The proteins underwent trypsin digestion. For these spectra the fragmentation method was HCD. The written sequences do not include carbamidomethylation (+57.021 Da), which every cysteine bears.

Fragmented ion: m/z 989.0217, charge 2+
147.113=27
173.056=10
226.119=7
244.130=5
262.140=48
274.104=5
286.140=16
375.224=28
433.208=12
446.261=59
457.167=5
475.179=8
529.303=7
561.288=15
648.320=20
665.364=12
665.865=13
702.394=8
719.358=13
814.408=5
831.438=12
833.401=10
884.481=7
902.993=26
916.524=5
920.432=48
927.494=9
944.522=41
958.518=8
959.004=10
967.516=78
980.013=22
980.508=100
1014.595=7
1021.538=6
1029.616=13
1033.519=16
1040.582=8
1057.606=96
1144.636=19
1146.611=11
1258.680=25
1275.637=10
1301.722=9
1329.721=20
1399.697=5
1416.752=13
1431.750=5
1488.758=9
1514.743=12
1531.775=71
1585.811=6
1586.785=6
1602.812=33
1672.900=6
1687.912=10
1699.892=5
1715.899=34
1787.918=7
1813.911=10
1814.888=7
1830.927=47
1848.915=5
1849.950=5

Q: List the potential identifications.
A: [Carbamyl]-EIFLRELISNASDALDK, secure

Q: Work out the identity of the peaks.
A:
147.113 → y1
173.056 → b1
244.130 → y2-H2O
262.140 → y2
274.104 → internal ASD
286.140 → b2
375.224 → y3
433.208 → b3
446.261 → y4
529.303 → b8^2+
561.288 → y5
648.320 → y6
665.364 → b11^2+
665.865 → b11^2+ 13C
702.394 → b5
719.358 → y7
814.408 → b6-NH3
831.438 → b6
833.401 → y8
902.993 → y16^2+
916.524 → a7
920.432 → y9
927.494 → b7-NH3
944.522 → b7
980.013 → parent-H2O^2+
980.508 → parent-NH3^2+
1029.616 → a8
1033.519 → y10
1040.582 → b8-NH3
1057.606 → b8
1144.636 → b9
1146.611 → y11
1258.680 → b10
1275.637 → y12
1301.722 → a11
1329.721 → b11
1416.752 → b12
1431.750 → y13
1514.743 → b13-NH3
1531.775 → b13
1602.812 → b14
1687.912 → a15
1715.899 → b15
1813.911 → b16-NH3
1830.927 → b16

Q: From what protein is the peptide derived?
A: Endoplasmin (HSP90B1, P14625), residues 98 to 114; the same sequence is also encoded elsewhere (other genes: 1).

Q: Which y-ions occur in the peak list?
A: y1, y2, y3, y4, y5, y6, y7, y8, y9, y10, y11, y12, y13 and y16.